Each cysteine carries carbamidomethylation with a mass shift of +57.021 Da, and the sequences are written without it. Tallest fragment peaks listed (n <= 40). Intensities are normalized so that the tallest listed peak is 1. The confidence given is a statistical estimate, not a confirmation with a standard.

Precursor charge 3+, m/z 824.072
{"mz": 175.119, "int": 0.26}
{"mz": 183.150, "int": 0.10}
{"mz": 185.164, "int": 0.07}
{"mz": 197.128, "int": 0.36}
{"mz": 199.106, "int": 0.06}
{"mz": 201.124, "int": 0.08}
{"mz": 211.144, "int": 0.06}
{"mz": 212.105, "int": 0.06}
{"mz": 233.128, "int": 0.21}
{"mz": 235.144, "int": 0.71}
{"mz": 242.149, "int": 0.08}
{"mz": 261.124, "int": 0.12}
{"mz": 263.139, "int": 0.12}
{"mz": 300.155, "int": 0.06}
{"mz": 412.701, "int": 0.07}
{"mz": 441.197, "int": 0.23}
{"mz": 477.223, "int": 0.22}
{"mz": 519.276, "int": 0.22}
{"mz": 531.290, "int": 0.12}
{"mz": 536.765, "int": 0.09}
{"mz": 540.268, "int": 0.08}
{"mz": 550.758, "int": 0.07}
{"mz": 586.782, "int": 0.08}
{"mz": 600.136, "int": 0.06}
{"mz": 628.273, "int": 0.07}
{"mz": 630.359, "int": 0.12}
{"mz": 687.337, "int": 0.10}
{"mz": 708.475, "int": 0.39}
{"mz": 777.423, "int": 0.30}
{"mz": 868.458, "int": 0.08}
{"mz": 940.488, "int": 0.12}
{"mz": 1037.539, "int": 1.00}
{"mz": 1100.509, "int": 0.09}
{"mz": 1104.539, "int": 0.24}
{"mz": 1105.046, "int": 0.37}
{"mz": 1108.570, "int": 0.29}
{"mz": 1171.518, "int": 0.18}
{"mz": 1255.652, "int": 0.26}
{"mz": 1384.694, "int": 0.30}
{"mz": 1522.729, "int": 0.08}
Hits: {"VYPVEDVFHEFAPYFVEQVR": 0.99}
Mods: none
Bond coverage: 10 of 19
From protein: Penicillin-binding protein 1A (MXAN_5911, Q1CZX5)
Residues: 273-292
Order not fixed by the main ion series: V1-Y2, P3-H9, E17-V19
Annotated peaks: y1 at 175.12, y4 at 531.29, y5 at 630.36, y6 at 777.42, y7 at 940.49, y8 at 1037.54, y8²⁺ at 519.28, y9 at 1108.57, y10 at 1255.65, y11 at 1384.69, y18²⁺ at 1104.54, b2 at 263.14, a2 at 235.14, int PV at 197.13, int YP-CO at 233.13, int YP at 261.12, int PVED at 441.20, int PVEDV at 540.27, int PVEDVF at 687.34, y18²⁺ isotope at 1105.05

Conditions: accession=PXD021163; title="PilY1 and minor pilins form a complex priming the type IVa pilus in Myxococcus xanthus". Sample source (organism): Myxococcus xanthus DK 1622. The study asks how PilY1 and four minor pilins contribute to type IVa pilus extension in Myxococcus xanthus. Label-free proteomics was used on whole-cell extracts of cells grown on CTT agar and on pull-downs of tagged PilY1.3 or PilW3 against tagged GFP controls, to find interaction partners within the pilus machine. Cells lysed in 2% SLS at 95 °C, reduced (TCEP), alkylated (iodoacetamide), acetone precipitated, trypsin digested, C18 desalted; nanoLC C18 120 min gradient on Q Exactive Plus, data-dependent MS/MS, label-free quantification (iBAQ). The sample: strain: DK1622 derivative. Proteins were proteolysed with trypsin.